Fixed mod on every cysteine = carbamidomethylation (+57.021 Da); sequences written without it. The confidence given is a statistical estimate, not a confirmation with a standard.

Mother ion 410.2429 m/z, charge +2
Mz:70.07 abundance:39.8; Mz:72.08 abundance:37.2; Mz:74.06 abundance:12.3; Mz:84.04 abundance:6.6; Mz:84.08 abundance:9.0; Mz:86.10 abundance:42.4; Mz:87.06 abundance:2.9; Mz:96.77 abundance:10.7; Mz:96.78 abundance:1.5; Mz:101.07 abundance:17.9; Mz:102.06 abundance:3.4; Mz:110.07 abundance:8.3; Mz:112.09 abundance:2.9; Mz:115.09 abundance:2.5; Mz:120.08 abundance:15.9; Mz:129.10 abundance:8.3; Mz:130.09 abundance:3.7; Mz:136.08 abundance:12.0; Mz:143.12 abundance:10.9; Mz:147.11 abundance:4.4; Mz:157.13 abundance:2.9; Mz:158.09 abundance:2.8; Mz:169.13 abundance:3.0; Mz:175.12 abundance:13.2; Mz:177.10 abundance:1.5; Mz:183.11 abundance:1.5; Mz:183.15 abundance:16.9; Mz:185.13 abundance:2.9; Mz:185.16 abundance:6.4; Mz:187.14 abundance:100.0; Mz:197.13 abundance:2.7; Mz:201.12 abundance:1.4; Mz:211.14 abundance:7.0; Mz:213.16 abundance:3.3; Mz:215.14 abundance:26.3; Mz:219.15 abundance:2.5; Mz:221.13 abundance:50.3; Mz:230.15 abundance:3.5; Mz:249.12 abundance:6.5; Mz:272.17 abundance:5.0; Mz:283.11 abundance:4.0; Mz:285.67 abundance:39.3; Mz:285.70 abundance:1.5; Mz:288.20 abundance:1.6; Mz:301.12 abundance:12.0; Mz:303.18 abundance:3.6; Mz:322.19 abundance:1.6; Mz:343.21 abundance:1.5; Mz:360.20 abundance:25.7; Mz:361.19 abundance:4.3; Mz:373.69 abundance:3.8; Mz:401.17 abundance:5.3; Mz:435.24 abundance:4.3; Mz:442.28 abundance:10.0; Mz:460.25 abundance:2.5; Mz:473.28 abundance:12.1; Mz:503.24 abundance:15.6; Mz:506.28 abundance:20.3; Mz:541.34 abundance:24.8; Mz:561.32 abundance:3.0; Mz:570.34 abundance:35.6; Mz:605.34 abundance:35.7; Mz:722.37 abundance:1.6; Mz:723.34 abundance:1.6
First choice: TLVAM(ox)LR - secure, 99%
Modifications: oxidation on M5
Precursor mass error: +3.5 ppm
Share of listed intensity explained: 43%
Bond coverage: 5 of 6
Measured neutral mass: 818.471 Da
Order not shown by the fragments: T1-L2
Peak identities:
72.08 immonium V
74.06 a1
86.10 immonium L/I
112.09 immonium R-17
158.09 y1-17
175.12 y1
187.14 a2
197.13 b2-18
215.14 b2
288.20 y2
303.18 y5^2+
435.24 y3
442.28 y4-64
506.28 y4
541.34 y5-64
605.34 y5

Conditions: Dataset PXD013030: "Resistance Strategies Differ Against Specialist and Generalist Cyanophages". Conditions of this sample: organism: Synechococcus; treatment: cyanophage infection. Enzyme: trypsin. Note that the data were acquired on Q Exactive with HCD fragmentation.